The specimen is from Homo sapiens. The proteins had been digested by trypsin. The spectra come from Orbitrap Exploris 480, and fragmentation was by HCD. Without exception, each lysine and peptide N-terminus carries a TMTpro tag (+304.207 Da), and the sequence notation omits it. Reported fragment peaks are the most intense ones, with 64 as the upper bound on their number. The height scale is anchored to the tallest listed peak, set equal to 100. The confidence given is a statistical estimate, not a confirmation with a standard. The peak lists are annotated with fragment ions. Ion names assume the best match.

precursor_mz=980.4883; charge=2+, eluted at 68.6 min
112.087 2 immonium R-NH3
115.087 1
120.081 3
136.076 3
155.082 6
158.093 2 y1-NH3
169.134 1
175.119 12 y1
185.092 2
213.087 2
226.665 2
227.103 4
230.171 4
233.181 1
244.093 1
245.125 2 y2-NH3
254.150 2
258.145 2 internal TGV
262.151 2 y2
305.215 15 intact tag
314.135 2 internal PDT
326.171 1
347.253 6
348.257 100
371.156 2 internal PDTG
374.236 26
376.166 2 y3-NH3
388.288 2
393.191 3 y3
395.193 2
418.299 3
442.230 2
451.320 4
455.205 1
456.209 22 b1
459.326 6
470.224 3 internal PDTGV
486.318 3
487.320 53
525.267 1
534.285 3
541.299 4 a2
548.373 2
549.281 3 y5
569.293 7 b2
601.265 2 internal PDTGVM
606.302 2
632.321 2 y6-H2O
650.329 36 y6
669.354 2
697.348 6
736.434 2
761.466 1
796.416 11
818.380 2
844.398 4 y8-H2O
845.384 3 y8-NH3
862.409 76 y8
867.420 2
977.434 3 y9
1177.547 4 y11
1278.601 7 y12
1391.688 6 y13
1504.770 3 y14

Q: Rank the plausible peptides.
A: C(triox)ILTTVDPDTGVMSR, probability 90%

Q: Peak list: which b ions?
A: b1 and b2.

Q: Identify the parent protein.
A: Mitochondrial amidoxime-reducing component 1 (MTARC1, Q5VT66), residues 273 to 287.

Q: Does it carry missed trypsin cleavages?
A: None were missed.

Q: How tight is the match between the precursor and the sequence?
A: The theoretical m/z is 980.4880, which gives an error of +0.3 ppm.